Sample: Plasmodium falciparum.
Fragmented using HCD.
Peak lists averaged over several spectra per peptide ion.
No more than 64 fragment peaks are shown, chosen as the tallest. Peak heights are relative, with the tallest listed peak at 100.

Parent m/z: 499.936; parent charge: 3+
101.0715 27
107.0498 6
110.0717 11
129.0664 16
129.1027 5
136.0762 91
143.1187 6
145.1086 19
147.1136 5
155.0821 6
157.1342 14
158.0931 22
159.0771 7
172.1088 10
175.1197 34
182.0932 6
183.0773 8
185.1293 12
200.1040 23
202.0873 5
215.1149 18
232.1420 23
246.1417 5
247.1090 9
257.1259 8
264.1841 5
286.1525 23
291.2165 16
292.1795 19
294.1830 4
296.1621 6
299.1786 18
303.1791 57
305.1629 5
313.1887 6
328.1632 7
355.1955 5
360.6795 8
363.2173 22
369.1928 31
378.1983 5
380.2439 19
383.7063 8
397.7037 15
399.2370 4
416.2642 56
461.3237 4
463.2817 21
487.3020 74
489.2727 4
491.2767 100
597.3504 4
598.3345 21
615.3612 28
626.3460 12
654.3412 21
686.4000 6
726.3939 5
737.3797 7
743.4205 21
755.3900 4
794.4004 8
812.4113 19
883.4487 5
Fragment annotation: 175.1197 = y1, 232.1420 = y2, 303.1791 = y3, 416.2642 = y4, 487.3020 = y5, 615.3612 = y6, 686.4000 = y7, 743.4205 = y8, 292.1795 = b1, 363.2173 = b2, 491.2767 = b3, 654.3412 = b4, 755.3900 = b5, 812.4113 = b6, 883.4487 = b7, 158.0931 = y1-NH3, 215.1149 = y2-NH3, 286.1525 = y3-NH3, 399.2370 = y4-NH3, 598.3345 = y6-NH3, 726.3939 = y8-NH3, 737.3797 = b5-H2O, 794.4004 = b6-H2O, 264.1841 = a1, 463.2817 = a3, 626.3460 = a4, 129.0664 = internal-GA, 157.1342 = internal-AI-CO, 159.0771 = internal-TG, 172.1088 = internal-AQ-CO, 185.1293 = internal-AI, 200.1040 = internal-AQ, 257.1259 = internal-GAQ, 313.1887 = internal-QAI, 328.1632 = internal-GAQA, 101.0715 = imm Q, 136.0762 = imm Y, 145.1086 = intact tag
Top candidate: (itraq4)-FAQYTGAQAIAGR, 0.99
Modified residues: an iTRAQ 4-plex tag on the N-terminus
Elemental formula: C64[13C]3H104N19[15N]O19
Intensity explained: 80%
Protein match: Small ribosomal subunit protein uS2 (RPS2, Q8IJD4)
Location: 89-101
Order not fixed by the main ion series: none